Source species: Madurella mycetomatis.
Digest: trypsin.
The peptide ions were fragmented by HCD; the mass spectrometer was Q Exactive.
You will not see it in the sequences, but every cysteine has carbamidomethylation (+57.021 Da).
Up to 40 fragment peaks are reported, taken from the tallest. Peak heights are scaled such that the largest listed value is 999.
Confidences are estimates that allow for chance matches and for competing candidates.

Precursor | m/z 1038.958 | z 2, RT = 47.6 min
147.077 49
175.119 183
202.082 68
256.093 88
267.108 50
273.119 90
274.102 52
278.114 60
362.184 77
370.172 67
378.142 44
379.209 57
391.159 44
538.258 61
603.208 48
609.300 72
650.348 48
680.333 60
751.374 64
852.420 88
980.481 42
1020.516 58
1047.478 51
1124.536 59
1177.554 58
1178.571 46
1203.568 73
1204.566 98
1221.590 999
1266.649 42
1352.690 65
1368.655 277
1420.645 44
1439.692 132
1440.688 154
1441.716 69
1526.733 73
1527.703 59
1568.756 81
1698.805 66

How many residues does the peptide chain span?
20 amino acid residues.

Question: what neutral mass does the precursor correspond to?
Result 2075.901 Da; calc: (m/z − 1.00728) × 2.

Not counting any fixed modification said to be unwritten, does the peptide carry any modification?
No modification to report.

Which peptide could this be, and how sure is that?
GTDYNSAFPSGQTAAATFDR
Match probability: 90%

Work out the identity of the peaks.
{"175.119": "y1", "538.258": "y4", "609.300": "y5", "680.333": "y6", "751.374": "y7", "852.420": "y8", "980.481": "y9", "1124.536": "y11", "1221.590": "y12", "1368.655": "y13", "1439.692": "y14", "1526.733": "y15", "274.102": "b3", "273.119": "y2-17", "1203.568": "y12-18", "1204.566": "y12-17", "256.093": "b3-18", "202.082": "internal-NS", "278.114": "internal-YN", "370.172": "internal-PSGQ", "1440.688": "y14+i"}

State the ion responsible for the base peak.
Peak m/z 1221.590 -> y12: the last 12 residues (PSGQTAAATFDR), charge 1+.

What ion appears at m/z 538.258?
Ion y4 is the peak at m/z 538.258: the last 4 residues (TFDR), charge 1+.

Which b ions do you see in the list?
b3.

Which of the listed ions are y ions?
y1, y4, y5, y6, y7, y8, y9, y11, y12, y13, y14 and y15.